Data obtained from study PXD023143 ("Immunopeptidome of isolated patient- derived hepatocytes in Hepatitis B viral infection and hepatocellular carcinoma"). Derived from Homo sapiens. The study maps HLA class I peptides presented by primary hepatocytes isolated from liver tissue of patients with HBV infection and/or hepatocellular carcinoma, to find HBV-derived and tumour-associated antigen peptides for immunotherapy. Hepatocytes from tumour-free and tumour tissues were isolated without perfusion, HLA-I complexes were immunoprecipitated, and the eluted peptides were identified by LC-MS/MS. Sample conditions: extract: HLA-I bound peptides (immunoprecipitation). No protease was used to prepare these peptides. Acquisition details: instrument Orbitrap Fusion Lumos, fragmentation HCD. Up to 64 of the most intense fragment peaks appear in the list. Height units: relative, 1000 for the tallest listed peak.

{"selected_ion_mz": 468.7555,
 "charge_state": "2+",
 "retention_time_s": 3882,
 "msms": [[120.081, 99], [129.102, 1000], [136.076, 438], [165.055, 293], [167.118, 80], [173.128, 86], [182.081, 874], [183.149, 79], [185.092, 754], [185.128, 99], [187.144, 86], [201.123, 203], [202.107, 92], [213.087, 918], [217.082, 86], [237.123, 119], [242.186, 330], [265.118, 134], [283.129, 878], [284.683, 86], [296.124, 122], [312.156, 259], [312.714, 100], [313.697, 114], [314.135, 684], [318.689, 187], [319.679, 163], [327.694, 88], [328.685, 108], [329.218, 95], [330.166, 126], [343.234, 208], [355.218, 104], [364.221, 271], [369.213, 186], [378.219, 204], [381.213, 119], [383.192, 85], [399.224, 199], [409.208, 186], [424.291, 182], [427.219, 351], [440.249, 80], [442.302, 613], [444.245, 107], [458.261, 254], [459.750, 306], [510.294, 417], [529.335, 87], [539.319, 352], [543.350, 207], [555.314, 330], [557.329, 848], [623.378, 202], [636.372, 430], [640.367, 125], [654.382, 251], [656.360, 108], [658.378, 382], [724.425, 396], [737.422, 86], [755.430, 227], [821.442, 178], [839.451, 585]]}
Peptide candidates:
1) PDTLKVTY [very high, 99%]
Modified residues: none; Calculated mass: 935.4964 Da; Mass error: +0.1 ppm; Matched intensity: 68%; Cleavages seen: 7 of 7; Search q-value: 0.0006; Protein: Integrin beta-2 (ITGB2, P05107); Neutral mass: 935.496 Da
Marked peaks: 136.076 (imm Y); 173.128 (int. VT-CO); 182.081 (y1); 185.092 (a2); 201.123 (int. VT); 213.087 (b2); 217.082 (int. DT); 242.186 (int. LK); 265.118 (y2-H2O); 283.129 (y2); 296.124 (b3-H2O); 312.156 (int. DTL-H2O); 314.135 (b3); 318.689 (b6-H2O(2+)); 327.694 (b6(2+)); 329.218 (int. KVT); 330.166 (int. DTL); 343.234 (int. TLK); 369.213 (b7-H2O(2+)); 378.219 (b7(2+)); 399.224 (a4); 409.208 (b4-H2O); 427.219 (b4); 442.302 (int. TLKV); 458.261 (int. DTLK); 459.750 (parent-H2O(2+)); 510.294 (y4); 555.314 (b5); 623.378 (y5); 636.372 (b6-H2O); 654.382 (b6); 724.425 (y6); 737.422 (b7-H2O); 755.430 (b7); 821.442 (y7-H2O); 839.451 (y7)